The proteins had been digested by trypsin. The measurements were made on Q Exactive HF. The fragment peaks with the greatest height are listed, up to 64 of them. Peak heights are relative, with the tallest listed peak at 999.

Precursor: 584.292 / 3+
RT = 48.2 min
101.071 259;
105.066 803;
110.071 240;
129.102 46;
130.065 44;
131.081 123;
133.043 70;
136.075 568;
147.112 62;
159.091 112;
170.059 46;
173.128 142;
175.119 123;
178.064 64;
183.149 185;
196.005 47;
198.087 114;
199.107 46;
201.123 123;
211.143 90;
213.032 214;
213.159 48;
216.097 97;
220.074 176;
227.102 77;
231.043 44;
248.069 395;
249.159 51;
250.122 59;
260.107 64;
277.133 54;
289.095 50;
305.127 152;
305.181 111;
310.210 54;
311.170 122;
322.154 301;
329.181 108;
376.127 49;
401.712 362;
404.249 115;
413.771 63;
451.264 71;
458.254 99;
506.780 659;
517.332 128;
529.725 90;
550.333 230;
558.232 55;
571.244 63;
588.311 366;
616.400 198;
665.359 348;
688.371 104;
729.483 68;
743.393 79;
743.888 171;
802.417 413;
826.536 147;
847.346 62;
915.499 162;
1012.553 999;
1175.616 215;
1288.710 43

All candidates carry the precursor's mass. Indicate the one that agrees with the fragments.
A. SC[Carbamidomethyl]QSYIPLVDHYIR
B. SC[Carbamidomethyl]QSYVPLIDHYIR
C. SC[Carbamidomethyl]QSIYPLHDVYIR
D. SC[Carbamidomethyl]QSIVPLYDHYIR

C.

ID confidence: 0.99
Assignments: {"175.119": "y1", "451.264": "y3", "550.333": "y4", "665.359": "y5", "802.417": "y6", "401.712": "y6 2+", "915.499": "y7", "458.254": "y7 2+", "1012.553": "y8", "506.780": "y8 2+", "1175.616": "y9", "588.311": "y9 2+", "1288.710": "y10", "688.371": "y11 2+", "248.069": "b2", "376.127": "b3", "743.393": "y12-H2O 2+", "743.888": "y12-NH3 2+", "558.232": "b5-H2O", "220.074": "a2", "173.128": "int(SI-CO)", "183.149": "int(PL-CO)", "198.087": "int(QS-H2O)", "201.123": "int(SI)", "211.143": "int(PL)", "216.097": "int(QS)", "289.095": "int(C[Carbamidomethyl]Q)", "311.170": "int(QSI-H2O)", "329.181": "int(QSI)", "101.071": "imm(Q)", "110.071": "imm(H)", "133.043": "imm(C(cam))", "136.075": "imm(Y)"}